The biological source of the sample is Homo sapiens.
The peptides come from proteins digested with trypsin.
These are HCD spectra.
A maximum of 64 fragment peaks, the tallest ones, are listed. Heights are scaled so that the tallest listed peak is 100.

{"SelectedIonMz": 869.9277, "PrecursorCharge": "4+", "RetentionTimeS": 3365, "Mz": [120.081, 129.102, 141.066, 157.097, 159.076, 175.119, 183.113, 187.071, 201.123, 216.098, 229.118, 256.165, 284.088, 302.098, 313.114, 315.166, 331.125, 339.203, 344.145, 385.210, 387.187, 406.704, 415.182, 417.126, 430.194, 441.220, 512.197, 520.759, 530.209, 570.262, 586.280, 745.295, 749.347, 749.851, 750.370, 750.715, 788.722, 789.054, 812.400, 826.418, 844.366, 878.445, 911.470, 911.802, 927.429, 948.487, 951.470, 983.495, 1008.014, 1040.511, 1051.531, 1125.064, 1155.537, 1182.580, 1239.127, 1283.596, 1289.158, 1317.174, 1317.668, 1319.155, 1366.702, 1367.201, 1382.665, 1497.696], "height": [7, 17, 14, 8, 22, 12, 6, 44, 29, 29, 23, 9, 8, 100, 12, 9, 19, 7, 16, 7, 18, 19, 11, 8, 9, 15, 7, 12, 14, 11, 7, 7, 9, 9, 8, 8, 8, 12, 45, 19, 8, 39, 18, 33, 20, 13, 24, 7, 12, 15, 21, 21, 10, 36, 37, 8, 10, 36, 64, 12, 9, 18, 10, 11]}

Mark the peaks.
y1 at 175.119; y3 at 441.220; y4 at 570.262; y7 at 812.400; y7^2+ at 406.704; y8 at 927.429; y9 at 1040.511; y9^2+ at 520.759; y10 at 1155.537; y11 at 1283.596; y12 at 1382.665; y13 at 1497.696; y13^2+ at 749.347; y16^2+ at 951.470; y17^2+ at 1008.014; y18^2+ at 1051.531; y19^2+ at 1125.064; y19^3+ at 750.370; y20^2+ at 1182.580; y20^3+ at 788.722; y21^2+ at 1239.127; y21^3+ at 826.418; y23^2+ at 1317.174; y23^3+ at 878.445; y24^2+ at 1366.702; y24^3+ at 911.470; b2 at 187.071; b3 at 302.098; b4 at 415.182; b5 at 530.209; b7 at 745.295; b8 at 844.366; b3-H2O at 284.088; b5-H2O at 512.197; a2 at 159.076; a4 at 387.187; internal VG-CO at 129.102; internal VG at 157.097; internal SL-H2O at 183.113; internal SL at 201.123; internal SQ at 216.098; internal DL at 229.118; internal VGV at 256.165; internal DSQ-H2O at 313.114; internal SQV at 315.166; internal DSQ at 331.125; internal DLD at 344.145; internal GVID at 385.210; internal DSQV at 430.194; imm F at 120.081; y13^2+ iso1 at 749.851; y20^3+ iso1 at 789.054; y24^3+ iso1 at 911.802; y23^2+ iso1 at 1317.668; y24^2+ iso1 at 1367.201

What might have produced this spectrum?
GEDLDSQVGVIDFSLYLKDVQDLDGGKEHER, 99%

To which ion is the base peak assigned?
The ion at m/z 302.098 is b3, corresponding to the first 3 residues (GED), charge 1+.